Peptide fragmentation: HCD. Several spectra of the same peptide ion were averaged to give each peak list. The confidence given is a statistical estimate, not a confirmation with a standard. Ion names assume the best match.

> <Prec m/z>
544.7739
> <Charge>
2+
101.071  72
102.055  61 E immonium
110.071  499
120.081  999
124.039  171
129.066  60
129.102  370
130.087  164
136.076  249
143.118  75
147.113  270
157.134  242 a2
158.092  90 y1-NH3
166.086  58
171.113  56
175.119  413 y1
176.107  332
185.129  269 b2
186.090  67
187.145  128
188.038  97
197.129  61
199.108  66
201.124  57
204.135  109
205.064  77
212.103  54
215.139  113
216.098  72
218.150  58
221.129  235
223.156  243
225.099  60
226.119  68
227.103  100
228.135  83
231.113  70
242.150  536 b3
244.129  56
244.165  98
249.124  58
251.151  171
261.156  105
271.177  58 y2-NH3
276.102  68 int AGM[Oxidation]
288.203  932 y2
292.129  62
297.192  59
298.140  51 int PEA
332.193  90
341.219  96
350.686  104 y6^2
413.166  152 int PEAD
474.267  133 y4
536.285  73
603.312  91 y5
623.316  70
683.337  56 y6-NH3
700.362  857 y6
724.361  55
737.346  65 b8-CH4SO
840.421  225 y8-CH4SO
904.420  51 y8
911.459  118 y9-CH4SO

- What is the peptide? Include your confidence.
    LAGM[Oxidation]PEADIR, almost certain

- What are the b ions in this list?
  b2 and b3.

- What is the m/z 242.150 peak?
  m/z 242.150 = b3; the first 3 residues (LAG), charge 1+.

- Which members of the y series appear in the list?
  y1, y2, y4, y5, y6 and y8.

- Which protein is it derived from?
  Cation efflux system protein CusB (cusB, P77239), residues 187 to 196.